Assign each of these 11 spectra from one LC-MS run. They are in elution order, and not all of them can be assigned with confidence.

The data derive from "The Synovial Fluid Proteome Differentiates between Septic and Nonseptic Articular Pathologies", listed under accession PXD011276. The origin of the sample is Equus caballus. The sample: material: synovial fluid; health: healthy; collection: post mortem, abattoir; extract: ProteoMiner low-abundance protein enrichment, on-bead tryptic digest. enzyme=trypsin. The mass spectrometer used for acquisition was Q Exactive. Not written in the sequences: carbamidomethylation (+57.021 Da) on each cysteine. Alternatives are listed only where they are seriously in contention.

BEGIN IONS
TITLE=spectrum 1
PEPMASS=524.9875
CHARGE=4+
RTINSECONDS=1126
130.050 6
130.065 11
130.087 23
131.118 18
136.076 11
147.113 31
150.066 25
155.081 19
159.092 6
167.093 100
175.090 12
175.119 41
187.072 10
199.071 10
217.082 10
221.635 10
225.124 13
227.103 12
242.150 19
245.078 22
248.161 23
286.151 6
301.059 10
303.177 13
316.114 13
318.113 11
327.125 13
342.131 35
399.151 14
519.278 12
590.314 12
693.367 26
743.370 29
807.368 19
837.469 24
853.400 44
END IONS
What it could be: no reliable match
Precursor neutral mass: 2095.921 Da

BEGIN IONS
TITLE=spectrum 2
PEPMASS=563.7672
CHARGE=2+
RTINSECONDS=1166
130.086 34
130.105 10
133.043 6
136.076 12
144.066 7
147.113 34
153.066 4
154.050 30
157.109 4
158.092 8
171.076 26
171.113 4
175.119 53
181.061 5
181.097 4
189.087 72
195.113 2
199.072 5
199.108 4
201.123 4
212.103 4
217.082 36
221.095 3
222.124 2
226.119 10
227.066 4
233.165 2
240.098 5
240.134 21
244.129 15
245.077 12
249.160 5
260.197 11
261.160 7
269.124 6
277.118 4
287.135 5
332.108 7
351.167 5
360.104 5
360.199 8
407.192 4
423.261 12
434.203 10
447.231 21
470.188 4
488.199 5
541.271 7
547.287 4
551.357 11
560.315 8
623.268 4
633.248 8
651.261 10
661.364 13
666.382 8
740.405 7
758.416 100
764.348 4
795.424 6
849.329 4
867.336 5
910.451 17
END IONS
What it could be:
1. SEDEDKYLK: 99%
Species: Equus caballus
Precursor neutral mass: 1125.520 Da
Annotation: [(130.09, "y1-NH3+"), (136.08, "imm Y"), (147.11, "y1+"), (189.09, "a2+"), (199.07, "b2-H2O+"), (217.08, "b2+"), (260.20, "y2+"), (332.11, "b3+"), (360.10, "int. DED"), (407.19, "int. DKY"), (423.26, "y3+"), (488.20, "int. DEDK"), (551.36, "y4+"), (666.38, "y5+"), (795.42, "y6+"), (849.33, "b7-H2O+"), (867.34, "b7+"), (910.45, "y7+")]

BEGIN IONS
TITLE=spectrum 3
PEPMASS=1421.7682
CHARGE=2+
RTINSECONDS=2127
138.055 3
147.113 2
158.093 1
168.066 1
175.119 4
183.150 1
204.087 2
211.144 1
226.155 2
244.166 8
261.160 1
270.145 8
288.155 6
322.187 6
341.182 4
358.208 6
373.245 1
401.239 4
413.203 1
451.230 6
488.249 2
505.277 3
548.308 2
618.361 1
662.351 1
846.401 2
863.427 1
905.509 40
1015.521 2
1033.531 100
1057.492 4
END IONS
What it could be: unknown
Precursor neutral mass: 2841.522 Da

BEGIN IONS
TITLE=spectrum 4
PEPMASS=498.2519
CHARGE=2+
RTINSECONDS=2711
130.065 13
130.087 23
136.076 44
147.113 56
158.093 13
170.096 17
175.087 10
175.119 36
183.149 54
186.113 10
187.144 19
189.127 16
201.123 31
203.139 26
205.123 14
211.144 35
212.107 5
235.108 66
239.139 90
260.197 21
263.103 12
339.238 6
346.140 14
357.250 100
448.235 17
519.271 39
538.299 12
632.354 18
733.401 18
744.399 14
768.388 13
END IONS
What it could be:
1. DFTLAMAAR: 95%
Species: Equus caballus
Precursor neutral mass: 994.489 Da
Annotation: [(158.09, "y1-NH3+"), (175.12, "y1+"), (235.11, "a2+"), (263.10, "b2+"), (346.14, "b3-H2O+"), (448.24, "y4+"), (519.27, "y5+"), (632.35, "y6+"), (733.40, "y7+")]

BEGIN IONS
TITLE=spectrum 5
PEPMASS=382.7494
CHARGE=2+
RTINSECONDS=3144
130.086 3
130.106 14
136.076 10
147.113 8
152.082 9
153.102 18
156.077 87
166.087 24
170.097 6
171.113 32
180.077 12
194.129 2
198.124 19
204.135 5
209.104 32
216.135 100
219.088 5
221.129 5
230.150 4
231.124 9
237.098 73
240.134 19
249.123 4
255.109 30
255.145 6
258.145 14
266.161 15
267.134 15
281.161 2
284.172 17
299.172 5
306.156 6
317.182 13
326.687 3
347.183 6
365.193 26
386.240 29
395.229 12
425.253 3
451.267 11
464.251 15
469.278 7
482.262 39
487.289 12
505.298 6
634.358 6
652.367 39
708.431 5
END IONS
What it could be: no peptide assigned
Precursor neutral mass: 763.484 Da

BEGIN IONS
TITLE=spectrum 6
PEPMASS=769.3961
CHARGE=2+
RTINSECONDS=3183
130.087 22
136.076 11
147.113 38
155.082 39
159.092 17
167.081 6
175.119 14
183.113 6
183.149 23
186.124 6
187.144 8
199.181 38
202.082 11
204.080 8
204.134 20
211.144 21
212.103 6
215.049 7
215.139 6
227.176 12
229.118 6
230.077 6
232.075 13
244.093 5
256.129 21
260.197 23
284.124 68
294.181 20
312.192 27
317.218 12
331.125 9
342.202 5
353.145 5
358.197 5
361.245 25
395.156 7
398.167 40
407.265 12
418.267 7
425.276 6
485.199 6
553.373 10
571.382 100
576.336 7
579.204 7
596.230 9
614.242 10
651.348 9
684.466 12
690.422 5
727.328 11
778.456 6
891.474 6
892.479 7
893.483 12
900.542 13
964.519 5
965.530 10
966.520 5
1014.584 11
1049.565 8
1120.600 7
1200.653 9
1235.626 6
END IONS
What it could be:
1. [Gln->pyro-Glu]-QEPGENSEIPLTLK: 90%
Species: Equus caballus
Precursor neutral mass: 1536.778 Da
Annotation: [(130.09, "y1-NH3+"), (147.11, "y1+"), (260.20, "y2+"), (284.12, "int. EPG"), (294.18, "int. PLT-H2O"), (312.19, "int. PLT"), (331.13, "int. ENS"), (361.25, "y3+"), (395.16, "b4+"), (398.17, "int. PGEN"), (425.28, "int. IPLT"), (485.20, "int. PGENS"), (553.37, "y5-H2O+"), (571.38, "y5+"), (614.24, "int. PGENSE"), (684.47, "y6+"), (900.54, "y8+"), (1014.58, "y9+"), (1200.65, "y11+")]

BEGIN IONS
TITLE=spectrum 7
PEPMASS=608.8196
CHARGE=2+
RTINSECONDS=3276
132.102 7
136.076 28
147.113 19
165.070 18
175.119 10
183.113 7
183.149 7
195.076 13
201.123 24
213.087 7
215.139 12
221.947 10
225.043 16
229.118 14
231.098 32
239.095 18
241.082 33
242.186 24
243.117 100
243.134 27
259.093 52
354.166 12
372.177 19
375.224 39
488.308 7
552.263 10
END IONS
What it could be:
1. EELEEVIKDI: 90%
Precursor neutral mass: 1215.625 Da
Annotation: [(132.10, "y1+"), (229.12, "y2-H2O+"), (231.10, "a2+"), (241.08, "b2-H2O+"), (259.09, "b2+"), (354.17, "b3-H2O+"), (372.18, "b3+"), (375.22, "y3+"), (488.31, "y4+")]

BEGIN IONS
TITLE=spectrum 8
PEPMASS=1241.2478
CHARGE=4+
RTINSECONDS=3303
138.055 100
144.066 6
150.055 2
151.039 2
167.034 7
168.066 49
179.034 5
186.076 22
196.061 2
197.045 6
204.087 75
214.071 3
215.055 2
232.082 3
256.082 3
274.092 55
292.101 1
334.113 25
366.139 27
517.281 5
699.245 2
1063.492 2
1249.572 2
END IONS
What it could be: no confident match
Precursor neutral mass: 4960.962 Da

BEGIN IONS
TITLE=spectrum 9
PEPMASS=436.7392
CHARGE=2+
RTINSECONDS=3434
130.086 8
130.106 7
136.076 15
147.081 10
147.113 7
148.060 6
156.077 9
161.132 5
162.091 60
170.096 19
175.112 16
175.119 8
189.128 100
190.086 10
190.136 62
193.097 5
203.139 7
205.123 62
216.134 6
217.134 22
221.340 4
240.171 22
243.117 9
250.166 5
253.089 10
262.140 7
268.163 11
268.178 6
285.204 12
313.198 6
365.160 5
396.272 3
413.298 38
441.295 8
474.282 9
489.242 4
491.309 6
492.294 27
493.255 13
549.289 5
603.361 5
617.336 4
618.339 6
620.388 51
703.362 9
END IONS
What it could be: no peptide assigned
Precursor neutral mass: 871.464 Da

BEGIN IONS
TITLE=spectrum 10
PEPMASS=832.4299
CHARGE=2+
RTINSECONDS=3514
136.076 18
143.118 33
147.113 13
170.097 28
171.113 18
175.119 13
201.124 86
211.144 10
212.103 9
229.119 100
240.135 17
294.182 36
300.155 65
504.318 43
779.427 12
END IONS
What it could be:
1. DIAVEEDLSSTPLFK: 85%
2. something unlisted: 15%
Species: Equus caballus
Precursor neutral mass: 1662.845 Da
Annotation: [(143.12, "int. AV-CO"), (147.11, "y1+"), (171.11, "int. AV"), (201.12, "a2+"), (211.14, "int. PL"), (229.12, "b2+"), (294.18, "y2+"), (300.16, "b3+"), (504.32, "y4+"), (779.43, "y7+")]

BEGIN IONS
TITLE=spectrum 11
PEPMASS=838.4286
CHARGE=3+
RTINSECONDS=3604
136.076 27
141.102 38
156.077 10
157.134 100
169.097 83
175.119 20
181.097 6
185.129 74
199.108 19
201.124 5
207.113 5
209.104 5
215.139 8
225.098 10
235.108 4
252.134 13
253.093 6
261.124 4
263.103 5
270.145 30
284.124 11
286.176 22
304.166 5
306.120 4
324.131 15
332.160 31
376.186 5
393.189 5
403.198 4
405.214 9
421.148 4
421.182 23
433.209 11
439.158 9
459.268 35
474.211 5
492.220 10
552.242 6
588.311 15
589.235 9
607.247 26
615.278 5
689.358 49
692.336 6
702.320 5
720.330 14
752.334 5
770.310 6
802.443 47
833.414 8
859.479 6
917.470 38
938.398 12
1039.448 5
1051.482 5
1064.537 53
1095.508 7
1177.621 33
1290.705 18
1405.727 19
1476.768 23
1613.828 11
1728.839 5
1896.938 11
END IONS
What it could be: unassigned
Precursor neutral mass: 2512.264 Da